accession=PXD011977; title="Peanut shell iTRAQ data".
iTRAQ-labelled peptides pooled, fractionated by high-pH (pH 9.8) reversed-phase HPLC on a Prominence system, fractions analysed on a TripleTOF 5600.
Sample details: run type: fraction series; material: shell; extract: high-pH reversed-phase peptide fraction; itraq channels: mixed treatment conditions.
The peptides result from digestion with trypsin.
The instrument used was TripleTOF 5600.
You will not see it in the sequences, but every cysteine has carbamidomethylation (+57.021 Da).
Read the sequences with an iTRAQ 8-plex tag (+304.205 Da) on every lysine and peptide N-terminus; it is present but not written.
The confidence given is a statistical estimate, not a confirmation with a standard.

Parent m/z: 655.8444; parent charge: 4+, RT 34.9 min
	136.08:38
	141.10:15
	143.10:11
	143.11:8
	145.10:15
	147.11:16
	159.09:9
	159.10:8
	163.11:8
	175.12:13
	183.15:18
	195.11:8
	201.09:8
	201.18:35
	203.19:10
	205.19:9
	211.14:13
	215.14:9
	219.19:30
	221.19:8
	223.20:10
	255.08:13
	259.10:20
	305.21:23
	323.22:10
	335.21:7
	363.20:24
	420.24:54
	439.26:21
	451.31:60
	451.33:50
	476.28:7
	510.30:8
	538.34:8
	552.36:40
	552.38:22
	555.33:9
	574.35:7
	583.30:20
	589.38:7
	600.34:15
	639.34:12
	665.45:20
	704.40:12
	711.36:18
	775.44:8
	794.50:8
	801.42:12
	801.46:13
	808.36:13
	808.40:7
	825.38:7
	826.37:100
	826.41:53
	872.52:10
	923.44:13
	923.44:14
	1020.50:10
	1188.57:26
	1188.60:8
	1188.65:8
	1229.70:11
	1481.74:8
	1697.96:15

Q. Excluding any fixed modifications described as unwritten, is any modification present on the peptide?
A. Negative.

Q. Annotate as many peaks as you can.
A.
* 136.08 = Imm-Y
* 305.21 = intact tag
* 363.20 = int(PPPA)
* 420.24 = b1
* 439.26 = int(PLID)
* 510.30 = int(PLIDA)
* 552.36 = y2
* 583.30 = b2
* 639.34 = int(PLIDAE)
* 665.45 = y3
* 711.36 = b3
* 794.50 = y4
* 923.44 = b5
* 1020.50 = b6
* 1188.57 = b8
* 1697.96 = y13

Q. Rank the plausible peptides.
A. DYQDPPPAPLIDAEELTK
Match confidence: 99%